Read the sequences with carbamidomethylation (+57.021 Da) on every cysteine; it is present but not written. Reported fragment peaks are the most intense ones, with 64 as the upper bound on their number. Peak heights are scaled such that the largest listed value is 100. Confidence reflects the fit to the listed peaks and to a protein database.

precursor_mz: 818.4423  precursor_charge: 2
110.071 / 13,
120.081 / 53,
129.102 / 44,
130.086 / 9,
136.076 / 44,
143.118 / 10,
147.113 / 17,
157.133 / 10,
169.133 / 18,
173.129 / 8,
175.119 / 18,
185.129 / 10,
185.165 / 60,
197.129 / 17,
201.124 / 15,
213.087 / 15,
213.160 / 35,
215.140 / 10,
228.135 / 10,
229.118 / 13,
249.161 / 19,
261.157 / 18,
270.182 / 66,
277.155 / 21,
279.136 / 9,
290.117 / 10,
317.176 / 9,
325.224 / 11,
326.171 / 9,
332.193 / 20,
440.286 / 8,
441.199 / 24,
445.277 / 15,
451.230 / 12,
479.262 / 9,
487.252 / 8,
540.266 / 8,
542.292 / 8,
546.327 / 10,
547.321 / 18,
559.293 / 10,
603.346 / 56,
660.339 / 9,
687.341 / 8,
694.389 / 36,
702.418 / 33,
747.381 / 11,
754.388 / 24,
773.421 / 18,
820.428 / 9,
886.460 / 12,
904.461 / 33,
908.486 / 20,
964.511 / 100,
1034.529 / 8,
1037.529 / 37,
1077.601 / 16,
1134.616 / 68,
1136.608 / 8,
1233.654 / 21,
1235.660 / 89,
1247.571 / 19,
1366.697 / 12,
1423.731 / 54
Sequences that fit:
1. VLGMTGIFDVGTLANK: 99%
Formula: C73H122N18O22S
Monoisotopic mass: 1634.8702 Da
Error: -0.1 ppm
Matched intensity: 58%
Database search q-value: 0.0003
Precursor neutral mass: 1634.870 Da
Order taken from the database: V1-L2, F8-D9
Ions assigned: y9+ = 964.51; y12+ = 1235.66; y11+ = 1134.62; b3+ = 270.18; a2+ = 185.17; y6+ = 603.35; y14+ = 1423.73; immonium F = 120.08; y1-H2O+ = 129.10; b2+ = 213.16; y7+ = 702.42; y3+ = 332.19; y2+ = 261.16; int(TL-H2O) = 197.13; y1+ = 147.11; y10+ = 1077.60; y4+ = 445.28; y13+ = 1366.70; y5+ = 546.33; int(GMT) = 290.12; b6+ = 559.29; int(TL) = 215.14; int(LA-CO) = 157.13; int(LA) = 185.13; y1-NH3+ = 130.09

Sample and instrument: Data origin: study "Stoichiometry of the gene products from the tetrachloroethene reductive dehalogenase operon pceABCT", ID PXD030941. Protease used: trypsin. The measurements were made on Orbitrap Exploris 480.